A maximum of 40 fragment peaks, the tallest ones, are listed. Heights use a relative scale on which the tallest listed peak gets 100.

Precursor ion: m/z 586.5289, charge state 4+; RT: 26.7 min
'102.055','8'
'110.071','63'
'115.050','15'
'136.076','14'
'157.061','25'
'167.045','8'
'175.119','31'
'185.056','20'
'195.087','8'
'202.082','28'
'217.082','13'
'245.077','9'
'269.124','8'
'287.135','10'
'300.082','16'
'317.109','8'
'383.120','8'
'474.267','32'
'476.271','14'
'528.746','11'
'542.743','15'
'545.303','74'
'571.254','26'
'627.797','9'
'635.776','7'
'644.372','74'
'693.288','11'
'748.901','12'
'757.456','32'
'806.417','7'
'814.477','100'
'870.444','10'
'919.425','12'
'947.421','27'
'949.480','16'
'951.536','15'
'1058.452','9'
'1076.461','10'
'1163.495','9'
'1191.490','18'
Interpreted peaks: y8 (814.477) | y6 (644.372) | y5 (545.303) | immonium H (110.071) | y7 (757.456) | y4 (474.267) | y1 (175.119) | b2 (202.082) | b2-NH3 (185.056) | y17++ (949.480) | b3-NH3 (300.082) | y9 (951.536) | immonium Y (136.076) | y9++ (476.271) | internal DE-CO (217.082) | y13++ (748.901) | y15++ (870.444) | y2-NH3 (287.135) | internal DE (245.077) | immonium E (102.055) | internal HG (195.087) | b3 (317.109) | y14++ (806.417)
Sequences that fit: {"SNDEGTQDRPYEHGLVAGIER": 0.99}
PTMs: none | Precursor error: -0.9 ppm | Matched intensity: 73% | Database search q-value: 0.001 | Observed mass: 2342.086 Da | Order not shown by the fragments: S1-N2, G5-T6, R9-E12, G18-E20

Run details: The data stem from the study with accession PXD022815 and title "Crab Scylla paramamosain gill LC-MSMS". Sample from Scylla paramamosain. Proteolysis: trypsin. The instrument in this experiment was Orbitrap Fusion Lumos; ions were fragmented by HCD.